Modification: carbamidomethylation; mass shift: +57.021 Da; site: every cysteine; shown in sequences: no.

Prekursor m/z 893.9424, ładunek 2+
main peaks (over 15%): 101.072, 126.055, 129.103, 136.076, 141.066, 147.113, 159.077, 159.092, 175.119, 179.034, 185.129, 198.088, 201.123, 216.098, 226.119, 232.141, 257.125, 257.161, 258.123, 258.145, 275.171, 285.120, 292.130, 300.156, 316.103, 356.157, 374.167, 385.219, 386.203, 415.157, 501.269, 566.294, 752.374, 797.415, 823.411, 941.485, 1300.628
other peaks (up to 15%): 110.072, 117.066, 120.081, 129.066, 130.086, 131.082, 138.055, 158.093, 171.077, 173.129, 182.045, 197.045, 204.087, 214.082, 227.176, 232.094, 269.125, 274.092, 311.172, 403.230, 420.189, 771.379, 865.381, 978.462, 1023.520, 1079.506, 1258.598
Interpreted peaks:
147.113: y1
275.171: y2
403.230: y3
566.294: y4
752.374: y5
823.411: y6
1023.520: y8
1300.628: y10
159.077: b2
374.167: b4
129.103: y1-H2O
130.086: y1-NH3
257.161: y2-H2O
258.145: y2-NH3
385.219: y3-H2O
386.203: y3-NH3
141.066: b2-H2O
269.125: b3-H2O
356.157: b4-H2O
131.082: a2
420.189: int(YQQ)
101.072: imm. Q
136.076: imm. Y
159.092: imm. W
Peptide candidates:
1. ASQSIYNSLAWYQQK - confident, 99%
Modified residues: none; Theoretical neutral mass: 1785.8686 Da; Mass error: +0.9 ppm; Explained intensity: 48%; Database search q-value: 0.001; Protein: Ig-like domain-containing protein (A0ABK0L661); Observed mass: 1785.870 Da; Residues whose order the peaks leave open: A1-S2, Q3-S4, Y6-N7, S8-L9

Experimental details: The material is from Rattus norvegicus. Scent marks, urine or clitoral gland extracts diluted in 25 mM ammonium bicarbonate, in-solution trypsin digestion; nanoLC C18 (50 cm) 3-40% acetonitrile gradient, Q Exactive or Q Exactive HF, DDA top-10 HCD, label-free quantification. Sample conditions: method: nanoLC-MS/MS, data-dependent acquisition, label-free. Proteins were subjected to digestion with trypsin.